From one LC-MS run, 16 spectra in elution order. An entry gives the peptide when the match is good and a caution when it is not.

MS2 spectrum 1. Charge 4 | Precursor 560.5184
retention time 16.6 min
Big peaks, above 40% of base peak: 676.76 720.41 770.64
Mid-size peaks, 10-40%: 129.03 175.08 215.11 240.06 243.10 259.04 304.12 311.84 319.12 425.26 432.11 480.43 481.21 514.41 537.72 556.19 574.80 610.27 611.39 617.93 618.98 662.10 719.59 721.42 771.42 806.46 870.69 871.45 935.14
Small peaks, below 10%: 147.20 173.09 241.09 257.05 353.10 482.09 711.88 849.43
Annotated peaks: y1 at 175.08; y2 at 304.12; y7(2+) at 480.43; y10(2+) at 676.76; y11(2+) at 720.41; y12(2+) at 770.64; y12(3+) at 514.41; y13(2+) at 806.46; b2 at 257.05; b2-NH3 at 240.06; b3-NH3 at 353.10; b5-H2O or y9-H2O(2+) at 610.27; prec-H2O(4+) at 556.19
Suggested sequence: QQIEEATSDYDREKLQ(+0.98)ER [55%]; QQIEEATSDYDR(+0.98)EKLQER [25%]
The doubt is over which residue is modified.

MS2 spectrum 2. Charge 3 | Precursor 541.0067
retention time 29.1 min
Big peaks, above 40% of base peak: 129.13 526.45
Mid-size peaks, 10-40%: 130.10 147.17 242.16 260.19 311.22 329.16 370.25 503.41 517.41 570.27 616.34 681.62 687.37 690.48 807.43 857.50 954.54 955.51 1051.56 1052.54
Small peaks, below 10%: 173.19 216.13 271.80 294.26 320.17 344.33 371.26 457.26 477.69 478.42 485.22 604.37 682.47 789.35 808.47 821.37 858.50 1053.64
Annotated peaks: y1 at 147.17; y2 at 260.19; y5 at 616.34; y6 at 687.37; y6(2+) at 344.33; y8 at 857.50; y9 at 954.54; y9(2+) at 477.69; y10 at 1051.56; y10(2+) at 526.45; y13(2+) at 690.48; b2 at 242.16; b3 at 370.25; b4 at 457.26; b5 at 570.27; b8 at 821.37; b10(2+) at 503.41; y1-H2O at 129.13; y4 or y10-H2O(2+) at 517.41; b13(2+) or y13-H2O(2+) at 681.62; y8 M+1 at 858.50; y9 M+1 at 955.51; y10 M+1 at 1052.54
Suggested sequence: LKQSLPPGLAVKD(+14.02)LK [75%]; LKQSLPPGLAVK(+14.02)DLK [10%]
The doubt is over which residue is modified.

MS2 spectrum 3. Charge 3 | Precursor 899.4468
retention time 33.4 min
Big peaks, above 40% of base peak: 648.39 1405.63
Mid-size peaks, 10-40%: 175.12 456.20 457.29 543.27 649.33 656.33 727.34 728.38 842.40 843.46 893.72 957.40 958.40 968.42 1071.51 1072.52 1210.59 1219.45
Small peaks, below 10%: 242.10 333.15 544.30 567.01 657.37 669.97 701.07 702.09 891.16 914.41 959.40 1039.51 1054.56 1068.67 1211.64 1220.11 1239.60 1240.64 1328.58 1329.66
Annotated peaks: y1 at 175.12; y4 at 456.20; y5 at 543.27; y6 at 656.33; y7 at 727.34; y8 at 842.40; y9 at 957.40; y10 at 1071.51; y12 at 1328.58; y22(2+) at 1219.45; b9 at 968.42; b10 at 1039.51; b12 at 1239.60; y10-NH3 at 1054.56; b3-H2O at 242.10; b20-H2O(2+) at 1068.67; y22-NH3(2+) or y22-H2O(2+) at 1210.59; prec-H2O(3+) at 893.72; y5 M+1 at 544.30; y6 M+1 at 657.37; y7 M+1 at 728.38; y9 M+1 at 958.40; y10 M+1 at 1072.52; b12 M+1 at 1240.64; y12 M+1 at 1329.66
Suggested sequence: ASTPAQRQQASLEEQNN(+0.98)DALSPAIR [85%]; ASTPAQRQQASLEEQN(+0.98)NDALSPAIR [5%]
The doubt is over which residue is modified.

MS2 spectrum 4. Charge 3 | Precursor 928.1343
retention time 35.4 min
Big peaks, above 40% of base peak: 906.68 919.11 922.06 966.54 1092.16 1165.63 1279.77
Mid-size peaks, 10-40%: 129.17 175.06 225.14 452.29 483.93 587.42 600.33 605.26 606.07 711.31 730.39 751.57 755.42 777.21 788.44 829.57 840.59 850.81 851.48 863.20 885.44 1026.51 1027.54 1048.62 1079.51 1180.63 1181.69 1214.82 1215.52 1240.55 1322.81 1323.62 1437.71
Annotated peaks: y6 at 730.39; y7 at 829.57; y8 at 966.54; y8(2+) at 483.93; y9 at 1079.51; y10 at 1180.63; y11 at 1279.77; y13 at 1437.71; y15(2+) at 840.59; y19(2+) at 1048.62; y20(2+) at 1092.16; y21(2+) at 1165.63; y22(2+) at 1215.52; y24(2+) at 1322.81; b2 at 225.14; b4 at 452.29; b19(2+) at 1026.51; b23(2+) at 1240.55; y1-H2O at 129.17; y5-NH3 at 600.33; prec-H2O(3+) at 922.06; y10 M+1 at 1181.69
Suggested sequence: HSQVFSTAEDNQSAVTIHVLQGERK isolated at M+1 [90%]

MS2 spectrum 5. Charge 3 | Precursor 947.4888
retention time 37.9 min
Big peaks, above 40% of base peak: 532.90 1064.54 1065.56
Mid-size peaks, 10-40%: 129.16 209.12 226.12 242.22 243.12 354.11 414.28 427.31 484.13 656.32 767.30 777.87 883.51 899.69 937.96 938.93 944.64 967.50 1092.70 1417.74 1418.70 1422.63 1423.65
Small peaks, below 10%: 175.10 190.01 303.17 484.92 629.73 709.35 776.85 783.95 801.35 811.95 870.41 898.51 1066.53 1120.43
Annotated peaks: y1 at 175.10; y8 at 870.41; y9 at 967.50; y10 at 1064.54; y10(2+) at 532.90; y13 at 1417.74; y13(2+) at 709.35; y20(2+) at 1092.70; y24(3+) at 898.51; b16(2+) at 937.96; b3-H2O at 414.28; y10 M+1 at 1065.56; y13 M+1 at 1418.70
Suggested sequence: M(+15.99)LK(+43.01)PQPPQQTSQPQQPPPTQQAVAR [30%]

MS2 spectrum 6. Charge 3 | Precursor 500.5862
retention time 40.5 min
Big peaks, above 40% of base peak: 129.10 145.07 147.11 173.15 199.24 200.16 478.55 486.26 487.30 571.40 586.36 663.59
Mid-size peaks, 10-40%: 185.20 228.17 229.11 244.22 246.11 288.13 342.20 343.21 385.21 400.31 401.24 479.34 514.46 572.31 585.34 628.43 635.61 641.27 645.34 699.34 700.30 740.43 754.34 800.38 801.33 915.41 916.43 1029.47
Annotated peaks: y1 at 147.11; y2 at 244.22; y11(2+) at 635.61; b2 at 229.11; b3 at 342.20; b5 at 585.34; b8(2+) at 478.55; b11(2+) at 628.43; y1-H2O at 129.10
Suggested sequence: MPLENLEEEGLPK isolated at M+1 [85%]; MPLEN(+0.98)LEEEGLPK [10%]
The extra dalton could be deamidation or an isotope peak.

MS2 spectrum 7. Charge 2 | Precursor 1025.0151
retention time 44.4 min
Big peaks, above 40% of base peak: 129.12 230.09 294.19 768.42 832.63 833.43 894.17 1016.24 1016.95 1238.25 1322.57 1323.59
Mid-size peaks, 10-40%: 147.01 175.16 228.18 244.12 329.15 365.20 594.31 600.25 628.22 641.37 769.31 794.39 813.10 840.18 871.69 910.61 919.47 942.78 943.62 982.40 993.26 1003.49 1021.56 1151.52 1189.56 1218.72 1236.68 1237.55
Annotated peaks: y1 at 147.01; y2 at 294.19; y3 at 365.20; y8 at 1021.56; y11 at 1322.57; y16(2+) at 910.61; b2 at 230.09; b3 at 329.15; b6 at 628.22; y1-H2O at 129.12; y8-H2O at 1003.49; a6 at 600.25; prec-H2O(2+) at 1016.24; prec-NH3(2+) at 1016.95; y11 M+1 at 1323.59
Suggested sequence: TQVNNAVSVDEK(+42.01)DIEAFK [25%]

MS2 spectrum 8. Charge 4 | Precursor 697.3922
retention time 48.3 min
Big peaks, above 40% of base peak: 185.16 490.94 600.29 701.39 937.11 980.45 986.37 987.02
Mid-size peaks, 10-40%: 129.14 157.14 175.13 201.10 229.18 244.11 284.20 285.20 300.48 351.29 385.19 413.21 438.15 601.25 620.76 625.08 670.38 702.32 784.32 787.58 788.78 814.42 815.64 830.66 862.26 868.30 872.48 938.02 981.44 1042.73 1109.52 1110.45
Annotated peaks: y1 at 175.13; y5 at 600.29; y6 at 701.39; y6(2+) at 351.29; y7 at 814.42; y9 at 1042.73; y18(3+) at 670.38; b2 at 157.14; b16(2+) at 872.48; b17(2+) at 937.11; b17(3+) at 625.08; b18(2+) at 986.37; y3-NH3 at 385.19; a2 at 129.14; y5 M+1 at 601.25; y6 M+1 at 702.32
Suggested sequence: GVQLHNEKDLTKPAVLEVITPTQVR isolated at M+1 [80%]; GVQLHN(+0.98)EKDLTKPAVLEVITPTQVR [10%]

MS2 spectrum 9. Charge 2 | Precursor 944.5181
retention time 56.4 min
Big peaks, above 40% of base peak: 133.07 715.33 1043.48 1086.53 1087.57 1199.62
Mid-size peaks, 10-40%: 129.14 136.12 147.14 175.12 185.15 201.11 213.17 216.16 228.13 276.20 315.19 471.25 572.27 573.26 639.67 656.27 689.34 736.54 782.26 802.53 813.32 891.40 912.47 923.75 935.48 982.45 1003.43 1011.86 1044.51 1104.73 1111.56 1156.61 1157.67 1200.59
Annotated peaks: y1 at 147.14; y11 at 1086.53; y12 at 1199.62; b2 at 129.14; b3 at 276.20; b7 at 689.34; b8 at 802.53; b6-H2O at 572.27; prec-H2O(2+) at 935.48; y11 M+1 at 1087.57; y12 M+1 at 1200.59
Suggested sequence: GAFVSQVLPNSSAAK(+43.01)AGIK [30%]; GAFVSQVLPNSSAAKAGIK(+43.01) [10%]
The doubt is over which residue is modified.

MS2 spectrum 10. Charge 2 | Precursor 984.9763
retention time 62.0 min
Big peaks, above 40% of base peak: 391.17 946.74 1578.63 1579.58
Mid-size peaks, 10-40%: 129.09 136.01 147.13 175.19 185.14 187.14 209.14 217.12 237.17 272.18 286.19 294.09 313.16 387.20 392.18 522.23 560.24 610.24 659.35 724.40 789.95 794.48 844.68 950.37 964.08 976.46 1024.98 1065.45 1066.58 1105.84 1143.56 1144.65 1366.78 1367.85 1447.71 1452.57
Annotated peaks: y1 at 147.13; y2 at 294.09; y3 at 391.17; y4 at 522.23; b12 at 1447.71; b12(2+) at 724.40; b13 at 1578.63; y1-H2O at 129.09; b13 M+1 at 1579.58
Suggested sequence: FQ(+0.98)DEEVQRDVSIMPFK [65%]; FQDEEVQ(+0.98)RDVSIMPFK [10%]
The doubt is over which residue is modified.

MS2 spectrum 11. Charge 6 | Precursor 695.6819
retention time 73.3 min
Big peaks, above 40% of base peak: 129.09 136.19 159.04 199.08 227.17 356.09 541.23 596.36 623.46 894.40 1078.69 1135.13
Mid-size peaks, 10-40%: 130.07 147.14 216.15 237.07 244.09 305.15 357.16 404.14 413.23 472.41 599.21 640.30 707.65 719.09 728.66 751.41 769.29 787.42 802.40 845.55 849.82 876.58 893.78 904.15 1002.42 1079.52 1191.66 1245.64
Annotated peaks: y1 at 147.14; y3 at 305.15; y4 at 404.14; y5 at 541.23; y6 at 640.30; y7 at 787.42; y9 at 1002.42; y12 at 1245.64; y12(2+) at 623.46; y15(2+) at 845.55; b7 at 769.29; b19(2+) at 1078.69; b20(2+) at 1135.13; b21(2+) at 1191.66; y1-H2O at 129.09; imm. Y at 136.19; imm. W at 159.04
Suggested sequence: IDKPEADPDRVKNELSQYGILPEEWGGESQFVHVSAK isolated at M+1 [85%]

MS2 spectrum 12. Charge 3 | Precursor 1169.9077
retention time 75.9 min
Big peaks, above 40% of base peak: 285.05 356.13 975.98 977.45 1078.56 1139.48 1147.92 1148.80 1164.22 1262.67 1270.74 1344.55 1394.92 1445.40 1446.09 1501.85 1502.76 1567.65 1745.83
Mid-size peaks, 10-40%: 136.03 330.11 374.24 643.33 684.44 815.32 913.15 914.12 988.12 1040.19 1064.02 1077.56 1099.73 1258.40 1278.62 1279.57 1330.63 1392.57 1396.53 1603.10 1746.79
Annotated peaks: y15(2+) at 913.15; y16(2+) at 977.45; y21(2+) at 1270.74; y22(2+) at 1344.55; y23(2+) at 1394.92; y24(2+) at 1445.40; y25(2+) at 1501.85; y26(2+) at 1567.65; y27(2+) at 1603.10; b4 at 374.24; b4-H2O at 356.13; y18(2+) or y9 at 1099.73; imm. Y at 136.03
Suggested sequence: NSTAMLTTFNEVNMKPIMDLRKQYGEAFEK isolated at M+1 [80%]; NSTAMLTTFN(+0.98)EVNMKPIMDLRKQYGEAFEK [5%]
The extra dalton could be deamidation or an isotope peak.

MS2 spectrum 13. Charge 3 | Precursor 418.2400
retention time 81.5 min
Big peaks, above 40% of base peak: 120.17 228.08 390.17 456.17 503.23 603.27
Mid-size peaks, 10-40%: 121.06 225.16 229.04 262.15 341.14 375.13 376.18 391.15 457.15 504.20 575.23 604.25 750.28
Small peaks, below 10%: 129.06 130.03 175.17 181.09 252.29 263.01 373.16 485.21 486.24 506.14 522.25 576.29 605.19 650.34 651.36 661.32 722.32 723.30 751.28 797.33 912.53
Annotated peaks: y3 at 390.17; y4 at 503.23; y4(2+) at 252.29; y5 at 650.34; y6 at 797.33; y7 at 912.53; b2 at 228.08; b3 at 341.14; b4 at 456.17; b5 at 603.27; b6 at 750.28; y1-H2O at 129.06; y3-NH3 at 373.16; y4-H2O at 485.21; y4-NH3 at 486.24; imm. F at 120.17; y3 M+1 at 391.15; b4 M+1 at 457.15; y4 M+1 at 504.20; b5 M+1 at 604.25
Suggested sequence: (+43.01)-ALLDFFLSRK [90%]

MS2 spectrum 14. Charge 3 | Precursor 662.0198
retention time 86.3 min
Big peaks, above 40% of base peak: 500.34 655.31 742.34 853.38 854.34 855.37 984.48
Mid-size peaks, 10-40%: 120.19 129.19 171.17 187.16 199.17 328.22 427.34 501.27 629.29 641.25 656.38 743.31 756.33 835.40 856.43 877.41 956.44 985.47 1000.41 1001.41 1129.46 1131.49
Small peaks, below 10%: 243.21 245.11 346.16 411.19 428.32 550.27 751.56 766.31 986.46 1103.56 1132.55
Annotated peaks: y3 at 411.19; y5 at 655.31; y5(2+) at 328.22; y6 at 756.33; y7 at 853.38; y7(2+) at 427.34; y8 at 1000.41; y9 at 1129.46; b4 at 500.34; b5 at 629.29; b6 at 742.34; b8 at 984.48; b9 at 1131.49; y7-H2O at 835.40; a2 at 245.11; imm. F at 120.19; b4 M+1 at 501.27; y5 M+1 at 656.38; b6 M+1 at 743.31; y7 M+1 at 854.34; b8 M+1 at 985.47; y8 M+1 at 1001.41; b9 M+1 at 1132.55
Suggested sequence: (+43.01)-TKLNELLEFPTPFTYK [55%]; TK(+43.01)LNELLEFPTPFTYK [10%]
The doubt is over which residue is modified.

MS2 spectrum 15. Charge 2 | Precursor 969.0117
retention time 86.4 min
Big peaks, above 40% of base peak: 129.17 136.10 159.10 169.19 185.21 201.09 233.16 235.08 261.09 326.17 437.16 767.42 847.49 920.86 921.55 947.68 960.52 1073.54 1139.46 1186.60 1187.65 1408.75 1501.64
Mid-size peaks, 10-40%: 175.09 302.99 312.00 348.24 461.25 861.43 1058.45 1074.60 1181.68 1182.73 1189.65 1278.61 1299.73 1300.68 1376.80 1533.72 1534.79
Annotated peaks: y1 at 175.09; y7 at 861.43; y8 at 960.52; y9 at 1073.54; y10 at 1186.60; y11 at 1299.73; y13 at 1533.72; y13(2+) at 767.42; b2 at 302.99; y9 M+1 at 1074.60; y11 M+1 at 1300.68; y13 M+1 at 1534.79
Suggested sequence: (+43.01)-MQTPHILIVEDELVTR [50%]

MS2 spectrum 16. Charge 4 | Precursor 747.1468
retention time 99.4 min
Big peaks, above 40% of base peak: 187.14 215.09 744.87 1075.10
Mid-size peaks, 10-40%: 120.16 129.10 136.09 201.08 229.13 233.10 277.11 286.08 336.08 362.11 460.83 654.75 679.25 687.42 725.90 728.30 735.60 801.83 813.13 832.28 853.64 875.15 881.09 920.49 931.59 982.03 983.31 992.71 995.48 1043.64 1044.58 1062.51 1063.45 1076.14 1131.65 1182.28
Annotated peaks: y5 at 679.25; y9 at 1062.51; y13(2+) at 744.87; y14(2+) at 801.83; y15(2+) at 875.15; y16(2+) at 931.59; y17(2+) at 982.03; y19(2+) at 1075.10; y20(2+) at 1131.65; y21(2+) at 1182.28; b2 at 215.09; b3 at 362.11; a2 at 187.14; y22(3+) or b15-H2O(2+) at 832.28; imm. F at 120.16; y9 M+1 at 1063.45
Suggested sequence: TLFEMTLGETLFLNAKLPTGKEFMPR isolated at M+1 [99%]

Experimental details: The proteins underwent trypsin digestion. Fragmentation by HCD; spectra measured on Orbitrap Fusion. MS2 resolution: low (0.5 m/z tolerance).